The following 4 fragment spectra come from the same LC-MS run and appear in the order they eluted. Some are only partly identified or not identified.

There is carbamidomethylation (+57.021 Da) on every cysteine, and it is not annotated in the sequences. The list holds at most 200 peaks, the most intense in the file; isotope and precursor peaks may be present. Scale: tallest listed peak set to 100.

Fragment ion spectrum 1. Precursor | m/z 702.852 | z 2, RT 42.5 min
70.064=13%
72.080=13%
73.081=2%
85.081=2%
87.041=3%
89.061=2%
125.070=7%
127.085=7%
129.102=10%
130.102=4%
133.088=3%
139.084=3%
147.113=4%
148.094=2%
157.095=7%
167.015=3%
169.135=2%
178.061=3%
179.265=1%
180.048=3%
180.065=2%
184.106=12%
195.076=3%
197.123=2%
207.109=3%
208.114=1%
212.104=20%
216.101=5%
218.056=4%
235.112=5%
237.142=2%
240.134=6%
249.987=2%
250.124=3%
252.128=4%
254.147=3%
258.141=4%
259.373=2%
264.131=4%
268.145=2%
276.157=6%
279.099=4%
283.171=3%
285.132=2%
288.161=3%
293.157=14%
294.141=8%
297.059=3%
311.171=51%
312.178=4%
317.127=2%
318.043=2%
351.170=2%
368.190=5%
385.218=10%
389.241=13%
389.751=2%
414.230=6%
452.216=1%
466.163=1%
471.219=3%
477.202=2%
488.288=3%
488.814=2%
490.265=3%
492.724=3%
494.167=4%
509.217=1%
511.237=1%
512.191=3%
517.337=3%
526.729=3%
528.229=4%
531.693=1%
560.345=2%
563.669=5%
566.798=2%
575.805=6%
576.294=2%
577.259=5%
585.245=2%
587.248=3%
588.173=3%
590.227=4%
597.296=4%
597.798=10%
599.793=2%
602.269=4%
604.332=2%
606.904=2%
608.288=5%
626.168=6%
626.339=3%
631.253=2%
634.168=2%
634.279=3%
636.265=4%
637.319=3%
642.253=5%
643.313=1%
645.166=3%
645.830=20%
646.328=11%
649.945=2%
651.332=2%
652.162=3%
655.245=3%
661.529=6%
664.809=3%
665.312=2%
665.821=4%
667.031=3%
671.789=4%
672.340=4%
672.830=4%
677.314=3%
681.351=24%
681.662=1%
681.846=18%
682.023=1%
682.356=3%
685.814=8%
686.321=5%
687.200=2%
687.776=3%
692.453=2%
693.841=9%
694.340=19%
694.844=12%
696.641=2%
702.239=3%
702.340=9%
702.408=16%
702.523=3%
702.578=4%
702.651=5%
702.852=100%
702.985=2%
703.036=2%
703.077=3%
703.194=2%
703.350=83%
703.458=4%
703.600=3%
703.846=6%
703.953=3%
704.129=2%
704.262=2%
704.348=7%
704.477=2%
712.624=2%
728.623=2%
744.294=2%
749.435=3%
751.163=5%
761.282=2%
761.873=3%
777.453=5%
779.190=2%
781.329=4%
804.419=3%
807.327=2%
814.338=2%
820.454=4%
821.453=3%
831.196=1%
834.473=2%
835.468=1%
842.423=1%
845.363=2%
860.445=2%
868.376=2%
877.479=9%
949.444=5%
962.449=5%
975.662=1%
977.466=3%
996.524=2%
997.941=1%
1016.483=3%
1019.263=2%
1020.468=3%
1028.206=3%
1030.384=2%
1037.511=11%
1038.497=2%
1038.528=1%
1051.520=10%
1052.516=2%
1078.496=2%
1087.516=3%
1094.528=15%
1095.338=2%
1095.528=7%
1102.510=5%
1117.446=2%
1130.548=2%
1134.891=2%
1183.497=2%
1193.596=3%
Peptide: NPVGCGPYK[+43.0058]LEK, probability 0.70 / something else, probability 0.30
Neutral mass: 1403.689 Da
Peak assignments:
imm(P)	70.06
imm(V)	72.08
y(1)-H2O	129.10
y(1)	147.11
a(2)	184.11
b(2)-NH3	195.08
b(2)	212.10
y(2)-H2O	258.14
y(2)	276.16
a(3)	283.17
b(3)-H2O	293.16
b(3)-NH3	294.14
b(3)	311.17
int VGC	317.13
b(4)-NH3	351.17
b(4)	368.19
y(3)	389.24
b(5)	528.23
y(4)	560.35
b(6)	585.25
y(10)++	597.30
y(11)-NH3++	637.32
y(11)++	645.83
y(11)++ isotope	646.33
precursor-H2O++	693.84
precursor-NH3++	694.34
precursor-NH3++ isotope	694.84
precursor++	702.85
y(6)	820.45
y(6) isotope	821.45
b(8)	845.36
y(7)-NH3	860.45
y(7)	877.48
y(8)-NH3	1020.47
y(8)	1037.51
y(9)	1094.53
y(9) isotope	1095.53
y(10)	1193.60

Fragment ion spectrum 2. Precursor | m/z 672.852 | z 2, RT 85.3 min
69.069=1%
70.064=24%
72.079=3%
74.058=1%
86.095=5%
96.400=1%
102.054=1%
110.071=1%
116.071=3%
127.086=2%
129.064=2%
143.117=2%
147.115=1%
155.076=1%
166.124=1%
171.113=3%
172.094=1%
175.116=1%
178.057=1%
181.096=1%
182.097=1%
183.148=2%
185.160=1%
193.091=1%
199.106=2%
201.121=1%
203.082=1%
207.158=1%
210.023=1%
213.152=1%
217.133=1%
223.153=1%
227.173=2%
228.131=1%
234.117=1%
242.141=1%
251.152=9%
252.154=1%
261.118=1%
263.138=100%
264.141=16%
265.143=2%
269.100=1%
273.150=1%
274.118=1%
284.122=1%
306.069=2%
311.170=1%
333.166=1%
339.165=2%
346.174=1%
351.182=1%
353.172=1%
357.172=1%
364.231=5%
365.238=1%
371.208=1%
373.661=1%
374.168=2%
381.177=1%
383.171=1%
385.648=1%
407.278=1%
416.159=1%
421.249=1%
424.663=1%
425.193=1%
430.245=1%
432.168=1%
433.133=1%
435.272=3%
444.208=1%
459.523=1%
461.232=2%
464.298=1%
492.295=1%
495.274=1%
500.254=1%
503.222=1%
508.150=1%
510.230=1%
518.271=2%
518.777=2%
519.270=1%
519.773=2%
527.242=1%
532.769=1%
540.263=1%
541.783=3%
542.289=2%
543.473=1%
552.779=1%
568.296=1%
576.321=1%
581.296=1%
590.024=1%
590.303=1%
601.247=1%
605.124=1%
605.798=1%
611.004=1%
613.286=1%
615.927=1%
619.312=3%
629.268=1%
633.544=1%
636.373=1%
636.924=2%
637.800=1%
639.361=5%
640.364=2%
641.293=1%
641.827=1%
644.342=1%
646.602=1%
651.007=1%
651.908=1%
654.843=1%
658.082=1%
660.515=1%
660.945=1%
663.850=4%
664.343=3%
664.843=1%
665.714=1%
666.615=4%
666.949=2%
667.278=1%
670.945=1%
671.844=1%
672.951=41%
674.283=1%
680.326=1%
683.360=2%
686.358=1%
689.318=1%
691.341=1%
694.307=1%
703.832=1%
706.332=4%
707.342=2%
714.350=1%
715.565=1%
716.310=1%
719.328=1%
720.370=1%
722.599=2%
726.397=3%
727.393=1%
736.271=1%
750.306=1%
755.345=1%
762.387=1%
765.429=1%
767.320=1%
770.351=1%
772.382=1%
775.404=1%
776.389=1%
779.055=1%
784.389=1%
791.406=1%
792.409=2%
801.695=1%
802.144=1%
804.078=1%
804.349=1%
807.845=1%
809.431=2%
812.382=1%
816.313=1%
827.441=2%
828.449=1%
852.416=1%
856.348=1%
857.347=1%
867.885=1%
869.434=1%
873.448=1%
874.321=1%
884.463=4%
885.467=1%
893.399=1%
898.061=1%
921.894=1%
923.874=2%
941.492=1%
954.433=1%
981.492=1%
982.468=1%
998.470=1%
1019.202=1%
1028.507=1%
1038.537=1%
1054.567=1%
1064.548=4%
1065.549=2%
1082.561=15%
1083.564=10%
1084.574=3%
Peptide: LHIAGFSTGPTPF, probability 0.99
Monoisotopic mass: 1343.6874 Da
Neutral mass: 1343.689 Da
Peak assignments:
imm(P)	70.06
imm(L/I)	86.10
imm(H)	110.07
int AG	129.06
int PT-CO	171.11
int PT-H2O	181.10
int PT	199.11
a(2)	223.15
b(2)	251.15
b(2) isotope	252.15
y(2)	263.14
y(2) isotope	264.14
y(2) 2nd isotope	265.14
y(3)-H2O	346.17
b(3)	364.23
b(3) isotope	365.24
a(4)	407.28
b(4)	435.27
y(4)	461.23
a(5)	464.30
b(5)	492.30
y(5)-H2O	500.25
b(11)-H2O++	532.77
b(11)++	541.78
b(11)++ isotope	542.29
b(12)-H2O++	581.30
b(12)++	590.30
y(6)	619.31
b(6)	639.36
b(6) isotope	640.36
precursor-H2O++	663.85
precursor-NH3++	664.34
precursor-NH3++ isotope	664.84
y(7)	706.33
y(7) isotope	707.34
b(7)	726.40
b(8)-H2O	809.43
b(8)	827.44
b(8) isotope	828.45
b(9)	884.46
b(9) isotope	885.47
a(11)	1054.57
b(11)-H2O	1064.55
b(11)-H2O isotope	1065.55
b(11)	1082.56
b(11) isotope	1083.56
b(11) 2nd isotope	1084.57

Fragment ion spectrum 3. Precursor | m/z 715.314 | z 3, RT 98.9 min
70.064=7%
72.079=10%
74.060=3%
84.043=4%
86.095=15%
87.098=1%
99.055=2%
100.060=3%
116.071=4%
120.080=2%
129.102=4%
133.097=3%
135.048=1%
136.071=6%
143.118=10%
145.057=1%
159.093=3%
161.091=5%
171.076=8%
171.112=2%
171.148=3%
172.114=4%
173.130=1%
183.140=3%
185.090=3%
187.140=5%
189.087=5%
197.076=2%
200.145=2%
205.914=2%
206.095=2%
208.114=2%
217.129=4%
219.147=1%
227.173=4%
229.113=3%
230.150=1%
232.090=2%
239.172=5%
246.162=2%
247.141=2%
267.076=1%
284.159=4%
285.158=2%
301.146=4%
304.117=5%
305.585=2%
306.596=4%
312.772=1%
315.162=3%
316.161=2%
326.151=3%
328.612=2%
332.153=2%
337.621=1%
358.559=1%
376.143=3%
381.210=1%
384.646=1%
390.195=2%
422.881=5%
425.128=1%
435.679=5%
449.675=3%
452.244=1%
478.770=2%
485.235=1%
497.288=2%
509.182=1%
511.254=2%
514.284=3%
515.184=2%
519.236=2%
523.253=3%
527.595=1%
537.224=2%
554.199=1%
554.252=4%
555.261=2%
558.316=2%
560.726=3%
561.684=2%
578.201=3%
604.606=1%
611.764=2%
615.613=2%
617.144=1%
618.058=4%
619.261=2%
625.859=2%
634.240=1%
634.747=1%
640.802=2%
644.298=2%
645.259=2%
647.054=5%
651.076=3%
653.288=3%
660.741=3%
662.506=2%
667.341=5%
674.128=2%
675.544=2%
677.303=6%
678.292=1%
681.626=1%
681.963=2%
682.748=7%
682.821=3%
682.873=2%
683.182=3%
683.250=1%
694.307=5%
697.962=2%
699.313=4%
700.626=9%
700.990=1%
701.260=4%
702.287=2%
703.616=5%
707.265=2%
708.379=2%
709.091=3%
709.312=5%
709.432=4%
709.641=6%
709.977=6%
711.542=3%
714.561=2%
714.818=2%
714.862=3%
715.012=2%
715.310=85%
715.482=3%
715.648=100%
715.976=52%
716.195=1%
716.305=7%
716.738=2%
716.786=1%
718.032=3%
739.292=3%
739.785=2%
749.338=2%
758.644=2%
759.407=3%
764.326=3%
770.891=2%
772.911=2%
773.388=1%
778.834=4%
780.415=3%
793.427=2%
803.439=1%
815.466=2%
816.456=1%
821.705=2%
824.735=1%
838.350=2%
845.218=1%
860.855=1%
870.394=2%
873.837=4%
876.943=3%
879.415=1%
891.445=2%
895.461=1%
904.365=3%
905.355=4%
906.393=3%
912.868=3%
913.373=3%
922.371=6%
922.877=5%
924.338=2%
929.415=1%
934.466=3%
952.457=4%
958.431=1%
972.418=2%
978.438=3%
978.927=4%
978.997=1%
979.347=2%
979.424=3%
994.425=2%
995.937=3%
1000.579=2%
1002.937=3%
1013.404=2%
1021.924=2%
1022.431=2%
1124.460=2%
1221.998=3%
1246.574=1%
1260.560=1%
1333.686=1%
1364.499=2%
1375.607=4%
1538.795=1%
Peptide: TSLSNDLEMYGDIIESYR plus a calcium ion in place of two protons (+37.947 Da), site not determined, probability 0.40 / something else, probability 0.60
Neutral mass: 2142.920 Da
Peak assignments:
a(1)	74.06
imm(E-H2O)	84.04
imm(L/I)	86.10
imm(L/I) isotope	87.10
a(2)	161.09
b(2)-H2O	171.08
b(2)	189.09
b(3)-H2O	284.16
b(5)-H2O	485.24
y(4)-NH3	537.22
y(4)	554.25
y(5)	667.34
y(17)+++	681.63
y(17)+++ isotope	681.96
precursor-H2O+++	709.31
precursor-H2O+++ isotope	709.64
precursor-H2O+++ 2nd isotope	709.98
y(6)	780.42
y(7)	895.46
y(15)-H2O++	912.87
y(15)-H2O++ isotope	913.37
y(8)-H2O	934.47
y(8)	952.46
y(16)++	978.44
y(17)-NH3++	1013.40
y(17)++	1021.92
y(17)++ isotope	1022.43
y(10)	1246.57
b(12)	1364.50
y(11)	1375.61

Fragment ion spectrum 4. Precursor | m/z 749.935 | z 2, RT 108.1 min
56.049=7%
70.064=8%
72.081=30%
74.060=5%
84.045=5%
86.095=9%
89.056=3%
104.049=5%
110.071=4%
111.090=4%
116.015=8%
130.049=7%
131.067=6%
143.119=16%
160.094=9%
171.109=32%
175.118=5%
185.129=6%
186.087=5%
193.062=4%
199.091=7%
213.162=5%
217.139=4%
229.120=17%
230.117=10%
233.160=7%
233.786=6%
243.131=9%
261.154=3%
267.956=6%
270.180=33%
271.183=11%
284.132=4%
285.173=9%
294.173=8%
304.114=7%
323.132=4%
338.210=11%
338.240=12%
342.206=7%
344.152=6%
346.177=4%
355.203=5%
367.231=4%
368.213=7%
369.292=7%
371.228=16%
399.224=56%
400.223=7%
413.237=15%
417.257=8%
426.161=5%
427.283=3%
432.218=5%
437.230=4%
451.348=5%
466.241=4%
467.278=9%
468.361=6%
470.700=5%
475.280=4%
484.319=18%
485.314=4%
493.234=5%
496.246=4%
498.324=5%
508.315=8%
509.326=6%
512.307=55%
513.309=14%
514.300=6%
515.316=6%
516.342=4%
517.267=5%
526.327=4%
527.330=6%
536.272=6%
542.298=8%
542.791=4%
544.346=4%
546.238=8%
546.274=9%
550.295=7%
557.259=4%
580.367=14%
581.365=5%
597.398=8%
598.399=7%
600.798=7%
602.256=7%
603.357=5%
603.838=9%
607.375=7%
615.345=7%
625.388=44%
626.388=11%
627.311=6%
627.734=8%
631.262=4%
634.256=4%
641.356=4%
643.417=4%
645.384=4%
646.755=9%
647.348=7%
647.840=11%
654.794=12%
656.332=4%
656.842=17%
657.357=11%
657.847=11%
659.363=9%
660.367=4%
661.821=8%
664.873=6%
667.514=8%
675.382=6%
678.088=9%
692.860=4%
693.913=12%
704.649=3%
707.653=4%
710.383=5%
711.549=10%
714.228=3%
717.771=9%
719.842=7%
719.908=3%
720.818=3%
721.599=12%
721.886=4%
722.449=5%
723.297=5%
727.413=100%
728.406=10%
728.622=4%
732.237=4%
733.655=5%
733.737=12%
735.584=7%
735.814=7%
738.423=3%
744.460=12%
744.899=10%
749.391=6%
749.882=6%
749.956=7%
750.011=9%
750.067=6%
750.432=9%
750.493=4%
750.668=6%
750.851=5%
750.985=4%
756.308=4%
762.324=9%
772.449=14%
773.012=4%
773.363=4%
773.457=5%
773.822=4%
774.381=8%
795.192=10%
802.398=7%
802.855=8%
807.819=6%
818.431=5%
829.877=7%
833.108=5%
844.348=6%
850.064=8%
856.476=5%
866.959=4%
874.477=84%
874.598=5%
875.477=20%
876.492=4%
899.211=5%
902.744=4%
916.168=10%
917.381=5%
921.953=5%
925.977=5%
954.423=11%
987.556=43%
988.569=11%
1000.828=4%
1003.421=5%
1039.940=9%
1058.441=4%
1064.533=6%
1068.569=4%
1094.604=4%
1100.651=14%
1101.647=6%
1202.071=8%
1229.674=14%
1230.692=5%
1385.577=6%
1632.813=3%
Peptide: GLVELLFPDQLVR, probability 0.99
Monoisotopic mass: 1497.8555 Da
Neutral mass: 1497.855 Da
Peak assignments:
imm(P)	70.06
imm(V)	72.08
imm(E-H2O)	84.05
imm(L/I)	86.10
a(2)	143.12
b(2)	171.11
y(1)	175.12
int EL	243.13
b(3)	270.18
b(3) isotope	271.18
y(6)-H2O++	355.20
a(4)	371.23
b(4)	399.22
b(5)	512.31
b(5) isotope	513.31
a(6)	597.40
b(6)-H2O	607.38
y(10)++	615.35
b(6)	625.39
b(6) isotope	626.39
y(11)++	664.87
y(6)-NH3	710.38
y(6)	727.41
a(7)	744.46
b(7)	772.45
b(7) isotope	773.46
y(7)-H2O	856.48
y(7)	874.48
y(7) isotope	875.48
y(8)	987.56
b(10)-H2O	1094.60
y(9)	1100.65
y(9) isotope	1101.65
y(10)	1229.67

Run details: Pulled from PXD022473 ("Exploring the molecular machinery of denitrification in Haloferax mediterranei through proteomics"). The sample was taken from Haloferax mediterranei ATCC 33500. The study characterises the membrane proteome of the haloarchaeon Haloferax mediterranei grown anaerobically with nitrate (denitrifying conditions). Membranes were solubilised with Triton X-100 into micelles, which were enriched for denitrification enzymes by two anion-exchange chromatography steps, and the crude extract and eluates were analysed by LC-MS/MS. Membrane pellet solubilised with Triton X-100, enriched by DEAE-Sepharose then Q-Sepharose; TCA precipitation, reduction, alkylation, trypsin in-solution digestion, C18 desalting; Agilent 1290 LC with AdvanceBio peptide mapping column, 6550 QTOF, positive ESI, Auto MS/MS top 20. Conditions of this sample: strain: R-4 (ATCC 33500); material: membrane fraction (detergent micelles); genotype: wild type; treatment: anaerobic with 50 mM nitrate (denitrifying); time: 6 days anaerobic incubation; medium: 20% salt water with 0.5% yeast extract; extract: Triton X-100 solubilised membrane proteins; method: reversed-phase peptide LC, positive ESI QTOF, Auto MS/MS. Proteolytic enzyme: trypsin. Precursors were fragmented using CID.